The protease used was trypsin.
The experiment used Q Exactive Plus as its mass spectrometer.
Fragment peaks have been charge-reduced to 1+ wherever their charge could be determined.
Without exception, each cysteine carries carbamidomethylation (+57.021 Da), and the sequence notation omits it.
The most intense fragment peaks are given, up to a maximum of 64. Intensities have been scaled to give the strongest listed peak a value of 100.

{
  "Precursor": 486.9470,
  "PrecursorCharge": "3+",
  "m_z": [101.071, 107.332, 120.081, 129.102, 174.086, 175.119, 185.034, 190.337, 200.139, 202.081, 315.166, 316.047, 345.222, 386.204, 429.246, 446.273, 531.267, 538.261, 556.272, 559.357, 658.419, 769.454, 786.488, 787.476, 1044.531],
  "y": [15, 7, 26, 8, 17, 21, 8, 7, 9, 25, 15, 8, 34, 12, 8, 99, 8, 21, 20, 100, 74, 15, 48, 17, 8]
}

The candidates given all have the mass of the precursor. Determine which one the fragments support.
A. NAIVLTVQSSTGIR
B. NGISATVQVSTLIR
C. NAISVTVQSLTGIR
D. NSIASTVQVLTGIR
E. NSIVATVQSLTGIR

D, namely NSIASTVQVLTGIR. Series b and y, matched ions: 3 for A, 1 for B, 5 for C, 9 for D and 6 for E.

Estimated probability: 0.99
Annotated peaks: Q immonium 101.071 | a2+ 174.086 | y1+ 175.119 | b2+ 202.081 | b3+ 315.166 | y3+ 345.222 | b4+ 386.204 | y4-NH3+ 429.246 | y4+ 446.273 | b6-H2O+ 556.272 | y5+ 559.357 | y6+ 658.419 | y7-NH3+ 769.454 | y7+ 786.488